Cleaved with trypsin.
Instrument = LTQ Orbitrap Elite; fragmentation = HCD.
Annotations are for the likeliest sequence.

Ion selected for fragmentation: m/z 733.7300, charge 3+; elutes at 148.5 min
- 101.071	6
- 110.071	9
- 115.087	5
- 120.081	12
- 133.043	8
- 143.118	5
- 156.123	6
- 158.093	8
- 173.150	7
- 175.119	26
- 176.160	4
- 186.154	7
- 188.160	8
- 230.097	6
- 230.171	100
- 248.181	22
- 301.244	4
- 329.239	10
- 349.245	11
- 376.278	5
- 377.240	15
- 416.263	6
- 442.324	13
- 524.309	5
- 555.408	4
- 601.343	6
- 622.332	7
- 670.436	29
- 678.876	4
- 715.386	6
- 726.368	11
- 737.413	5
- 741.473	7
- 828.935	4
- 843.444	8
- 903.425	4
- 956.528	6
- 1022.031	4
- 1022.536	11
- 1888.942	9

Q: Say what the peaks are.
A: y1+ +R 175.119; y6+ 601.343; y7+ +N 715.386; y8+ +Q 843.444; y9+ +I 956.528; y11++ +C[+57.0215]K[+229.1629] 737.413; b1+ +[+229.1629]-F 377.240; b2+ +F 524.309; b4+ +SD 726.368; b6++ +C[+57.0215]K[+229.1629] 622.332; b7++ +I 678.876; y1-NH3+ 158.093; a1+ 349.245; Imm-Q 101.071; Imm-F 120.081; Imm-C(cam) 133.043; intact tag 230.171

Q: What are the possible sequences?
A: [+229.1629]-FFSDC[+57.0215]K[+229.1629]IQNGAQGIR 98%